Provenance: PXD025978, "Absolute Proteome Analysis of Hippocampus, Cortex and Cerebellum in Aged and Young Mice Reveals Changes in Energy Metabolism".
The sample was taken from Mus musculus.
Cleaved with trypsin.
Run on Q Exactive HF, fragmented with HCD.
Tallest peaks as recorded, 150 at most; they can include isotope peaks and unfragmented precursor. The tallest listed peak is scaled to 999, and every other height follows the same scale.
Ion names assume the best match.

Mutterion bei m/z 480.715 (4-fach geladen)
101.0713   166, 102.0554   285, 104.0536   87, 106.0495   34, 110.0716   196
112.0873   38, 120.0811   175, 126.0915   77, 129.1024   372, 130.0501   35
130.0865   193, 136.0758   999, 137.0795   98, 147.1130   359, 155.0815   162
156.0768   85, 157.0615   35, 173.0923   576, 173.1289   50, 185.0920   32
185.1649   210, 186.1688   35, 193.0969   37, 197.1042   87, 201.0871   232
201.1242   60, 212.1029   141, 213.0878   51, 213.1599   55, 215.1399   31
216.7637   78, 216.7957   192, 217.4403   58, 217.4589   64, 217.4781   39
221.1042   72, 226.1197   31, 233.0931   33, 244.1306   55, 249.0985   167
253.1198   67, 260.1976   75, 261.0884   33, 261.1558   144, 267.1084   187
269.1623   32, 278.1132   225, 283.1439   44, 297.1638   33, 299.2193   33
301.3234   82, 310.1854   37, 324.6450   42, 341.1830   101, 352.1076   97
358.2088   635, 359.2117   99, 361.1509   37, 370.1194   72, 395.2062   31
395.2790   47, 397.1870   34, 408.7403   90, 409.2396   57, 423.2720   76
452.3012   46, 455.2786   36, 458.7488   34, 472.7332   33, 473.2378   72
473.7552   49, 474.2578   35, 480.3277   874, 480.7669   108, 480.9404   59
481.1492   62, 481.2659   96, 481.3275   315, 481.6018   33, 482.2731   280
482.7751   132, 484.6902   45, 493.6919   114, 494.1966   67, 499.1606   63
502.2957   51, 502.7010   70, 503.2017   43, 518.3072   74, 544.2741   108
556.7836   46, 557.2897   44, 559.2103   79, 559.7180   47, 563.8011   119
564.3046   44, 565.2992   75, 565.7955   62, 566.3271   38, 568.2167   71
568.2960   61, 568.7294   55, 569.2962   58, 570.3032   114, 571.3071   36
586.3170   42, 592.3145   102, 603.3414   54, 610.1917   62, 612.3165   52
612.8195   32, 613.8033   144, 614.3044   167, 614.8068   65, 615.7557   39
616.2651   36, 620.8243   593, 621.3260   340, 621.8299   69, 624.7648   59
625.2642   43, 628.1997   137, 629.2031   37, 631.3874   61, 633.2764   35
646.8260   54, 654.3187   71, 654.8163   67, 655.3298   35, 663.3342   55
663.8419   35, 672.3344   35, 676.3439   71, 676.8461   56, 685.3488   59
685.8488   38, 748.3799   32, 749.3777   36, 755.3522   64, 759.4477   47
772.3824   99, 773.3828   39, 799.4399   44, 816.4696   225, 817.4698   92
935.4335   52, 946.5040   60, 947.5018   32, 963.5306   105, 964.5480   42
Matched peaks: 147.1130 = y1 +K, 261.1558 = y2 +N, 358.2088 = y3 +P, 473.2378 = y4 +D, 544.2741 = y5 +A, 672.3344 = y6 +Q, 565.2992 = y10^2, 646.8260 = y11^2 +Y, 267.1084 = b2 +EH, 370.1194 = b3 +C, 499.1606 = b4 +E, 628.1997 = b5 +E, 502.7010 = b8^2 +YGR, 568.2167 = b9^2 +M, 624.7648 = b10^2 +L, 129.1024 = y1-H2O, 130.0865 = y1-NH3, 244.1306 = y2-NH3, 341.1830 = y3-NH3, 654.3187 = y6-H2O, 556.7836 = y10-NH3^2, 249.0985 = b2-H2O, 352.1076 = b3-H2O, 610.1917 = b5-H2O, 493.6919 = b8-H2O^2, 559.2103 = b9-H2O^2, 615.7557 = b10-H2O^2, 102.0554 = a1, 185.0920 = int. DP-CO, 212.1029 = int. PN, 213.0878 = int. DP, 101.0713 = immonium Q, 104.0536 = immonium M, 110.0716 = immonium H, 112.0873 = immonium R-NH3, 136.0758 = immonium Y, 137.0795 = immonium Y 13C, 359.2117 = y3 13C, 494.1966 = b8-H2O^2 13C, 503.2017 = b8^2 13C, 557.2897 = y10-NH3^2 13C, 565.7955 = y10^2 13C, 625.2642 = b10^2 13C, 629.2031 = b5 13C
Possible identities:
1. EHCEEYGRMLQADPNK	secure
Modified residues: none
Formula: C79H122N24O28S2
Monoisotopic mass: 1918.8302 Da
Matched intensity: 38%
Backbone bonds with an ion: 13 of 15
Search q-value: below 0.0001
Source protein: RNA-splicing ligase RtcB homolog (Rtcb, Q99LF4)
Observed mass: 1918.831 Da
Order not fixed by the main ion series: E1-H2, G7-R8